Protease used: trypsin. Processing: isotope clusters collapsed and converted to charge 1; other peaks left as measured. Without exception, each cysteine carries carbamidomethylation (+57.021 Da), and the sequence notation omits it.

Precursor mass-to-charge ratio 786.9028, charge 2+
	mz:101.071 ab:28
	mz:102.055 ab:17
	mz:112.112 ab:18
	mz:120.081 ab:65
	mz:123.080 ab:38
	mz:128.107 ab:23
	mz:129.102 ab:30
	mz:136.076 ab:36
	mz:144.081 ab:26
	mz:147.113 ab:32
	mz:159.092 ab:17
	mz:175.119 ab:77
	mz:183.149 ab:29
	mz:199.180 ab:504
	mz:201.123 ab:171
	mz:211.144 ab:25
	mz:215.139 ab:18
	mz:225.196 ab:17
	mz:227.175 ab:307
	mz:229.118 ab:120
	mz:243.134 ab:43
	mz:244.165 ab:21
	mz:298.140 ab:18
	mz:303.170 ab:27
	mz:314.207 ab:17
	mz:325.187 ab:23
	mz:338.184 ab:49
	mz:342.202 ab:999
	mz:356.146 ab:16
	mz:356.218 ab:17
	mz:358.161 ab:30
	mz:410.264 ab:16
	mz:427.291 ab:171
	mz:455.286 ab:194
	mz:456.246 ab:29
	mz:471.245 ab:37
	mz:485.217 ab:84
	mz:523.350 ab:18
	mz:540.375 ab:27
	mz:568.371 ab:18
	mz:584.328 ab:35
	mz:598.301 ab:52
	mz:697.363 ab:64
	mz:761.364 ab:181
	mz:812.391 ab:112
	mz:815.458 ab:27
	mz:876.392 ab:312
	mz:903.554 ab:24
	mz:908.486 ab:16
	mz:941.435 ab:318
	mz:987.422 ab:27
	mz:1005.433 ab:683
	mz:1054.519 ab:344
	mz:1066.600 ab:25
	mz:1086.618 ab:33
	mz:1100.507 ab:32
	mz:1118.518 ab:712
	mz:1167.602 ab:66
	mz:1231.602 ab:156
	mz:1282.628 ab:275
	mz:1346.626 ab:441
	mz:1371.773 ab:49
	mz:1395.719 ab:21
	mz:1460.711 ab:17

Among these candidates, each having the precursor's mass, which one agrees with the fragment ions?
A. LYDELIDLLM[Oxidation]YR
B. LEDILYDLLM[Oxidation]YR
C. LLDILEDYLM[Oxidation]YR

Option: C; peptide: LLDILEDYLM[Oxidation]YR. Matched ions (b and y): 4 for A, 8 for B and 14 for C.

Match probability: 99%
Assigned peaks:
- imm E, 102.055
- imm Y, 136.076
- y1, 175.119
- a2, 199.180
- int(LD-CO), 201.123
- int(LE-CO), 215.139
- b2, 227.175
- int(LD), 229.118
- int(LE), 243.134
- a3, 314.207
- y2, 338.184
- b3, 342.202
- int(ILE), 356.218
- int(LED), 358.161
- a4, 427.291
- b4, 455.286
- int(DILE), 471.245
- y3, 485.217
- a5, 540.375
- b5, 568.371
- y4, 598.301
- y5-CH4SO, 697.363
- y5, 761.364
- y6-CH4SO, 812.391
- y6, 876.392
- y7-CH4SO, 941.435
- y7-H2O, 987.422
- y7, 1005.433
- y8-CH4SO, 1054.519
- y8-H2O, 1100.507
- y8, 1118.518
- y9-CH4SO, 1167.602
- y9, 1231.602
- y10-CH4SO, 1282.628
- y10, 1346.626
- y11-CH4SO, 1395.719